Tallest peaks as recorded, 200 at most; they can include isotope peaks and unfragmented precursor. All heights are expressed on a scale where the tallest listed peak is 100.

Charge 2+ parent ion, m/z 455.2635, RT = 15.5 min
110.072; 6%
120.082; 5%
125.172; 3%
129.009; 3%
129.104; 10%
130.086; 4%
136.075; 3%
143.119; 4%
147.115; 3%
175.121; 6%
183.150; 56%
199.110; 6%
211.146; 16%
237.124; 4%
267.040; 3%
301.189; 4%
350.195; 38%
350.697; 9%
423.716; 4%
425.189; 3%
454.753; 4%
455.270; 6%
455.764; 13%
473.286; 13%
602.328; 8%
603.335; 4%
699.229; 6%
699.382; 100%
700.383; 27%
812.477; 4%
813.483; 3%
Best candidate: PLPENIAR
Confidence in the match: firm
Bond coverage: 5 of 7 | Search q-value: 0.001 | Residues the ladder does not order: N5-A7
Peak assignments: 175.121 -> y1, 183.150 -> a2, 211.146 -> b2, 350.195 -> y6++, 350.697 -> y6++ 13C, 473.286 -> y4, 602.328 -> y5, 603.335 -> y5 13C, 699.382 -> y6, 700.383 -> y6 13C, 812.477 -> y7, 813.483 -> y7 13C

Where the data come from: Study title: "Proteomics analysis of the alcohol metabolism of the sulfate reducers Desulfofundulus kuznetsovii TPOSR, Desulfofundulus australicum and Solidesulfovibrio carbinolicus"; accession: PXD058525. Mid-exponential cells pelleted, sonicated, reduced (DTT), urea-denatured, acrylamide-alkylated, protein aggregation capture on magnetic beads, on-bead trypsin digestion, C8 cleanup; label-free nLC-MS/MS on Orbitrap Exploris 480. Sample conditions: material: cells; genotype: wild type; treatment: electron donor: ethanol; dose: 20 mM; medium: sulfate basal medium with cobalt and vitamin B12; time: mid-exponential phase. The digesting enzyme was trypsin. Spectra were recorded on Orbitrap Exploris 480 using HCD fragmentation.